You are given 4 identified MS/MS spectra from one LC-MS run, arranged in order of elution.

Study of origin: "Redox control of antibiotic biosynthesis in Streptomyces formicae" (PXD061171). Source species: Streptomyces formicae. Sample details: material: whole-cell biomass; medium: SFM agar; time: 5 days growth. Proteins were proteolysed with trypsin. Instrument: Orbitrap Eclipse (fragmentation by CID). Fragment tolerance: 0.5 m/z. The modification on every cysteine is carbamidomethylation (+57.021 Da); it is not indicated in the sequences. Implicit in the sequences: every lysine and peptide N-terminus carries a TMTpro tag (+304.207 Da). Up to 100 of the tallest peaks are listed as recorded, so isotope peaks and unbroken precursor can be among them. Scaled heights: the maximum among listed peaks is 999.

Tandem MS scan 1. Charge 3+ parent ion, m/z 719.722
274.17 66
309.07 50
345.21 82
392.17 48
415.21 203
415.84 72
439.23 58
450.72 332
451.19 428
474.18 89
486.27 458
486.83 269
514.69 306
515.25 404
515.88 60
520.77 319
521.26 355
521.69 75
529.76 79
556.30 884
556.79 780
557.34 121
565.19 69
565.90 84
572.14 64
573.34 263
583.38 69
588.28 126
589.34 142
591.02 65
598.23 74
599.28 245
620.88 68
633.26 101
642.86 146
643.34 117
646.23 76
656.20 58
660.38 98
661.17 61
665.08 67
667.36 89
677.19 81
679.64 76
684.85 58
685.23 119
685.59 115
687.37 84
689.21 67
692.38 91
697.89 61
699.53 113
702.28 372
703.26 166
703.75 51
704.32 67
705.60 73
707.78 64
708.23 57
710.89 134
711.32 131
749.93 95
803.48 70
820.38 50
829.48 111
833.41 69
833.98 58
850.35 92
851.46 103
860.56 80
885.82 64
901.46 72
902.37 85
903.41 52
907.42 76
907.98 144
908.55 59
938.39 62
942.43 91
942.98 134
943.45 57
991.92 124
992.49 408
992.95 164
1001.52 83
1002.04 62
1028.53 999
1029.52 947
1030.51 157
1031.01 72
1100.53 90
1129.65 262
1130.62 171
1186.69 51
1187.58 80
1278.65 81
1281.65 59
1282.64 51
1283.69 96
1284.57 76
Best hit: AQEPVAASAPAAESVEAVR (prob. 0.99)
Organism: Streptomyces formicae
Measured neutral mass: 2156.144 Da
What each peak is:
  274.17 y2
  345.21 y3
  474.18 y4
  573.34 y5
  660.38 y6
  860.56 y8
  1028.53 y10
  515.25 y10(2+)
  1186.69 y12
  665.08 y14(2+)
  633.26 b3
  829.48 b5
  450.72 b6(2+)
  1129.65 b9
  685.23 b12(2+)
  942.98 b17(2+)
  992.49 b18(2+)
  643.34 y6-NH3
  486.27 b2-H2O or b7(2+)
  556.30 b9-H2O(2+) or y5-NH3
  1130.62 b9 iso1

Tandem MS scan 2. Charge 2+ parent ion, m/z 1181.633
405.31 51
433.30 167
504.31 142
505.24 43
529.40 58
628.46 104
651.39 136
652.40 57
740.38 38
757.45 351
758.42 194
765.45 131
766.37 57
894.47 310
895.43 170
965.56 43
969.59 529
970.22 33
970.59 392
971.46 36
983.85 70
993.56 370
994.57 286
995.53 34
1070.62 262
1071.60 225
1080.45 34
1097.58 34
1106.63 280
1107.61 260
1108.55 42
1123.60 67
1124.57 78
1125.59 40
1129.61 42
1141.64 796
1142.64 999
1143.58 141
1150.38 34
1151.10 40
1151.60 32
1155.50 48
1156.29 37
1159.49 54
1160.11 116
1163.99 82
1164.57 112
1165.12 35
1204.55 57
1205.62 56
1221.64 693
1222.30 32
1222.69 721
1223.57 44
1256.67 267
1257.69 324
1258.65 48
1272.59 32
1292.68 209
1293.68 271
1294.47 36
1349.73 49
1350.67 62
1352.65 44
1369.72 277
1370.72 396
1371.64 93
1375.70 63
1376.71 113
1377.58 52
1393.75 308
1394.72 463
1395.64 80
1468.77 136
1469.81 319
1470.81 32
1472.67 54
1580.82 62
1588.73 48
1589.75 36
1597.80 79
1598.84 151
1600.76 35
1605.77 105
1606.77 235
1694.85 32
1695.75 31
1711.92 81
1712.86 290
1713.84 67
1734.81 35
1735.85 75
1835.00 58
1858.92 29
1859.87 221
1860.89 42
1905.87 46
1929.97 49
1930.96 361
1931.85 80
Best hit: QAFNEVLDATPDEVALGIR (prob. 0.99)
Organism: Streptomyces formicae
Measured neutral mass: 2361.251 Da
What each peak is:
  529.40 y5
  628.46 y6
  757.45 y7
  969.59 y9
  1070.62 y10
  1141.64 y11
  1256.67 y12
  1369.72 y13
  1468.77 y14
  1597.80 y15
  1711.92 y16
  1858.92 y17
  1929.97 y18
  433.30 b1
  504.31 b2
  651.39 b3
  765.45 b4
  894.47 b5
  993.56 b6
  1106.63 b7
  1221.64 b8
  1292.68 b9
  1393.75 b10
  1605.77 b12
  1734.81 b13
  740.38 y7-NH3
  1123.60 y11-H2O
  1124.57 y11-NH3
  1352.65 y13-NH3
  1580.82 y15-NH3
  1694.85 y16-NH3
  1204.55 b8-NH3
  1375.70 b10-H2O
  1376.71 b10-NH3
  1588.73 b12-NH3
  405.31 a1
  505.24 b2 iso1
  652.40 b3 iso1
  758.42 y7 iso1
  766.37 b4 iso1
  895.43 b5 iso1
  994.57 b6 iso1
  1071.60 y10 iso1
  1125.59 y11-NH3 iso1
  1377.58 b10-NH3 iso1
  1589.75 b12-NH3 iso1
  1695.75 y16-NH3 iso1

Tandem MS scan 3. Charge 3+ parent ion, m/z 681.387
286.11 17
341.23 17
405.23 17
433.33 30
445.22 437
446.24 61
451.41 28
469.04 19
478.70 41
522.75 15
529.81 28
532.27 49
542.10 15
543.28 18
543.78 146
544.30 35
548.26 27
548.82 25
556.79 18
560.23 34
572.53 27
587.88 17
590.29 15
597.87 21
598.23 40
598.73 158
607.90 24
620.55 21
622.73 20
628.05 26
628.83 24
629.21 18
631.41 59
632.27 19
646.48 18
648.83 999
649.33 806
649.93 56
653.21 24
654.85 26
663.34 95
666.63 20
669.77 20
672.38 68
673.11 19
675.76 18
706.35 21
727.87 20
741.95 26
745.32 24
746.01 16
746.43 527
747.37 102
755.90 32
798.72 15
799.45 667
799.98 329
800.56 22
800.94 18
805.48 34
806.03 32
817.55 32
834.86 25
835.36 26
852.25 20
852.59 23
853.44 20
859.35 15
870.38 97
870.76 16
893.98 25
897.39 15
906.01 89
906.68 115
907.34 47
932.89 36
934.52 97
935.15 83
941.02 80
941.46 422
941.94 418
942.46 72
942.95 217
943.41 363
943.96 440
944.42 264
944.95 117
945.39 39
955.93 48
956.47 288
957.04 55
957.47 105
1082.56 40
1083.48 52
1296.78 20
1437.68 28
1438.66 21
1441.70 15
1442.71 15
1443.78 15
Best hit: QVVDALRPWLDAAAGR (prob. 0.99)
Organism: Streptomyces formicae
Measured neutral mass: 2041.139 Da
What each peak is:
  445.22 y5
  560.23 y6
  956.47 y9
  478.70 y9(2+)
  648.83 y12(2+)
  706.35 y13(2+)
  755.90 y14(2+)
  805.48 y15(2+)
  433.33 b1
  532.27 b2
  631.41 b3
  746.43 b4
  817.55 b5
  543.78 b7(2+)
  741.95 b10(2+)
  799.45 b11(2+)
  834.86 b12(2+)
  870.38 b13(2+)
  906.01 b14(2+)
  934.52 b15(2+)
  446.24 y5 iso1
  632.27 b3 iso1
  747.37 b4 iso1

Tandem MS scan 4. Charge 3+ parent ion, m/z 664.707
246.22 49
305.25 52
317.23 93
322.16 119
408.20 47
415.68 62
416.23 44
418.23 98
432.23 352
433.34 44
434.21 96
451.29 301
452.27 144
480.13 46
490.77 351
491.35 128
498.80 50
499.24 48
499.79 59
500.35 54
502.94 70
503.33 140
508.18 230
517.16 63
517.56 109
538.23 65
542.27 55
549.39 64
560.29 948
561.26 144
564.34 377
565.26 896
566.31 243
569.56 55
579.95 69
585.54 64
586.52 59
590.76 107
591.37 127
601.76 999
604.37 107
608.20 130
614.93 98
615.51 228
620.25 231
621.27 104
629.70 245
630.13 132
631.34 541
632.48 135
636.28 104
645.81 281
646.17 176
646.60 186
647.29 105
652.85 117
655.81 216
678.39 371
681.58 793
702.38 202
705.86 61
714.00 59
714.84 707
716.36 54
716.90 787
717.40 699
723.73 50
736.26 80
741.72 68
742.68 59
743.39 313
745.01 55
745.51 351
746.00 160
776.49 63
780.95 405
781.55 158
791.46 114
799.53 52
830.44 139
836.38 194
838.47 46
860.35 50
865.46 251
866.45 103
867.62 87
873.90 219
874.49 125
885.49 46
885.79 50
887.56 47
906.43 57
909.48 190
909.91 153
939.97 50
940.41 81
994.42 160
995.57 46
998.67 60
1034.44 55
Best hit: LPLLGSIEYAAGADAAR (prob. 0.99)
Organism: Streptomyces formicae
Measured neutral mass: 1991.099 Da
What each peak is:
  246.22 y2
  317.23 y3
  432.23 y4
  503.33 y5
  560.29 y6
  631.34 y7
  702.38 y8
  865.46 y9
  994.42 y10
  418.23 b1
  741.72 b4
  885.49 b6
  998.67 b7
  564.34 b8(2+)
  645.81 b9(2+)
  681.58 b10(2+)
  716.90 b11(2+)
  745.51 b12(2+)
  780.95 b13(2+)
  838.47 b14(2+)
  873.90 b15(2+)
  909.48 b16(2+)
  542.27 y6-H2O
  561.26 y6 iso1
  632.48 y7 iso1
  866.45 y9 iso1
  995.57 y10 iso1